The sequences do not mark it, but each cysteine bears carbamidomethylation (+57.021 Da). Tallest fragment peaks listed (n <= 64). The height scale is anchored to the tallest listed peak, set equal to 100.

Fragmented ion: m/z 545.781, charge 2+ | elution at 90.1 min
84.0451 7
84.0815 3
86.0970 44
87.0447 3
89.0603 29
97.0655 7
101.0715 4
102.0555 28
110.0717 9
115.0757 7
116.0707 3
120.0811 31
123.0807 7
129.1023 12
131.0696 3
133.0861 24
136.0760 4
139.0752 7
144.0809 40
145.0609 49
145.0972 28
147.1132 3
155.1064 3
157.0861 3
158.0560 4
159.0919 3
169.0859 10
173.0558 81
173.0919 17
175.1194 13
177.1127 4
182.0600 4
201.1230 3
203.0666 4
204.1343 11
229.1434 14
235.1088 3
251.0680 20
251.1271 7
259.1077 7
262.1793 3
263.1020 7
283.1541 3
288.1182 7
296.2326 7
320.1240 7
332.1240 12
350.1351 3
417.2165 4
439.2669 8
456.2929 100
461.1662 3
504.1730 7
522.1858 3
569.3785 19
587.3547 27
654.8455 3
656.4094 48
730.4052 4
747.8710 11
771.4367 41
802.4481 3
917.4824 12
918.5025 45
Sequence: (carb)-EFDSLPALR (0.99)
Modifications: carbamylation on the N-terminus | Formula: C48H75N13O16 | Share of listed intensity explained: 59% | Bonds covered: 6 of 8 | Source protein: Zinc finger protein 646 (ZNF646, O15015) | Position in protein: 856-864 | Measured neutral mass: 1089.547 Da
Marked peaks: {"175.12": "y(1)", "456.29": "y(4)", "569.38": "y(5)", "656.41": "y(6)", "771.44": "y(7)", "918.50": "y(8)", "173.06": "b(1)", "320.12": "b(2)", "522.19": "b(4)", "439.27": "y(4)-NH3", "504.17": "b(4)-H2O", "145.06": "a(1)", "201.12": "SL internal", "203.07": "DS internal", "235.11": "FD-CO internal", "263.10": "FD internal", "332.12": "FDS-H2O internal", "350.14": "FDS internal", "84.05": "Imm-E-H2O", "86.10": "Imm-L/I", "102.06": "Imm-E", "120.08": "Imm-F"}

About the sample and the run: This sample is of Homo sapiens origin. Conditions of this sample: strain: U2OS; treatment: hydroxyurea; time: 24 h; extract: His10-SUMO-2 conjugate purification (denaturing). Proteins were digested with trypsin. The spectra were recorded with HCD fragmentation.